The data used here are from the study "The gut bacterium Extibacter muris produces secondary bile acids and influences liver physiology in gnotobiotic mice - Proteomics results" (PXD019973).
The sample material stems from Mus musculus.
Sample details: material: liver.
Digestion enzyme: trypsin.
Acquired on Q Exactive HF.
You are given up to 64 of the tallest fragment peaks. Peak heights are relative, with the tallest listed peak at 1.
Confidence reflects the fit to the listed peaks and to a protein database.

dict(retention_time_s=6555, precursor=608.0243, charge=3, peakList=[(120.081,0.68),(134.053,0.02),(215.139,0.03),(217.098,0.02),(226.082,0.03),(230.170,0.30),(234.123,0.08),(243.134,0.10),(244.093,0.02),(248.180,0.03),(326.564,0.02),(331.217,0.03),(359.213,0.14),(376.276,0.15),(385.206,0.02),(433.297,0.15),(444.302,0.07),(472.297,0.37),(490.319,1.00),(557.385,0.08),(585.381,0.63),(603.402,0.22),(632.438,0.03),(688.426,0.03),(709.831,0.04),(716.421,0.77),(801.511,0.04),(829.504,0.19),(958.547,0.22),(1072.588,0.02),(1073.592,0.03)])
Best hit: (tmt)-ELLMLENFIGGK(tmt)
Match confidence: very strong
Alternative assignments: none
Share of listed intensity explained: 95% | Cleavages seen: 11 of 11 | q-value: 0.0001 | Source protein: 2-aminomuconic semialdehyde dehydrogenase (Aldh8a1, Q8BH00) | Residues: 6-17 | Stretches of unproven order: none
Explained peaks: y1 376.276 | y2 433.297 | y3 490.319 | y4 603.402 | b1 359.213 | b2 472.297 | b3 585.381 | b4 716.421 | b5 829.504 | b6 958.547 | b7 1072.588 | a1 331.217 | a2 444.302 | a3 557.385 | a4 688.426 | a5 801.511 | LE-CO internal 215.139 | EN-H2O internal 226.082 | LE internal 243.134 | EN internal 244.093 | immonium F 120.081 | cleaved tag 230.170 | b7 isotope 1073.592